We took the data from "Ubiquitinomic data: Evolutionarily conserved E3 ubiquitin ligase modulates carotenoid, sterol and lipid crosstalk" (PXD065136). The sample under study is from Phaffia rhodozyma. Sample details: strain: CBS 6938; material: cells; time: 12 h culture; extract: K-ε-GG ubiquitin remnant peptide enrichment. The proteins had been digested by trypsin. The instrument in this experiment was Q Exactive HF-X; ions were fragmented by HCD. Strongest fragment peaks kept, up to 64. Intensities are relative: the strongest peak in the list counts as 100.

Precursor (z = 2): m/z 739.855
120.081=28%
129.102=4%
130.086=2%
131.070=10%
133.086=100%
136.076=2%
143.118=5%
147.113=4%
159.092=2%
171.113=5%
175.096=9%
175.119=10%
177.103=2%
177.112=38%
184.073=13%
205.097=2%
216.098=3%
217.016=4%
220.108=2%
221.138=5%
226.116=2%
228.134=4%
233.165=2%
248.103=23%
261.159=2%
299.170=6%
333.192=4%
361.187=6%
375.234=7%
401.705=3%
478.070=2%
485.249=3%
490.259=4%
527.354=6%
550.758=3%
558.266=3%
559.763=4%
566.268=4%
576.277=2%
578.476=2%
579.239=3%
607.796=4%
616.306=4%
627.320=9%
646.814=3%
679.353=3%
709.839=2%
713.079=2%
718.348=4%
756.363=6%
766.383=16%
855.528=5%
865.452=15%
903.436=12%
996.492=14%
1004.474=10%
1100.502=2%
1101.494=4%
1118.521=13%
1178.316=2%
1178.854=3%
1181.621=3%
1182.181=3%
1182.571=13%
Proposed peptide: (carb)-GFLNTFEHDSIR
Estimated probability: 0.80
Competing matches: nothing close
Peak identities:
  120.081 Imm-F
  248.103 b2
  1118.521 y9
  903.436 y7
  175.119 y1
  1004.474 y8
  627.320 y5
  375.234 y3
  361.187 b3
  756.363 y6
  490.259 y4
  616.306 y10^2+
  1101.494 y9-NH3
  607.796 y10-NH3^2+
  333.192 a3
  559.763 y9^2+
  558.266 b5-H2O
  550.758 y9-H2O^2+
  1100.502 y9-H2O
  576.277 b5
  220.108 a2